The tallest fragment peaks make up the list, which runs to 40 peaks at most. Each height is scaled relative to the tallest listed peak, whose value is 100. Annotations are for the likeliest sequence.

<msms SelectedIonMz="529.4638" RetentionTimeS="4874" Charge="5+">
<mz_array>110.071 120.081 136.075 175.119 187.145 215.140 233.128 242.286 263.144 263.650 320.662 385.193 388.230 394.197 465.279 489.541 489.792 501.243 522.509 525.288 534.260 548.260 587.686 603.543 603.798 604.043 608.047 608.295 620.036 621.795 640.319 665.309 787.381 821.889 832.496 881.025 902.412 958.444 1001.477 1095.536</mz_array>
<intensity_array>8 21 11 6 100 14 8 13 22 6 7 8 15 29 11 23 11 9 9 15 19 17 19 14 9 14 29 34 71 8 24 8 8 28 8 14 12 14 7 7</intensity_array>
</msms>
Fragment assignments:
175.119 → y1
388.230 → y3
525.288 → y4
263.144 → y4^2+
640.319 → y5
320.662 → y5^2+
787.381 → y6
394.197 → y6^2+
902.412 → y7
1001.477 → y8
501.243 → y8^2+
215.140 → b2
187.145 → a2
110.071 → imm(H)
120.081 → imm(F)
Possible sequences:
1) TILDDLRTEDHFSVVDFN[Deamidated]HNVR, 90%
Modified residues: deamidation on N18
Formula: C115H175N33O39
Calculated monoisotopic mass: 2642.2725 Da
Precursor error: +3.8 ppm
Share of listed intensity explained: 42%
Cleavages seen: 8 of 21
Measured neutral mass: 2642.283 Da
Residues the ladder does not order: T1-I2, L3-V14, N20-V21

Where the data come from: For digestion, trypsin was used. Note that the data were acquired on Orbitrap Fusion Lumos with HCD fragmentation.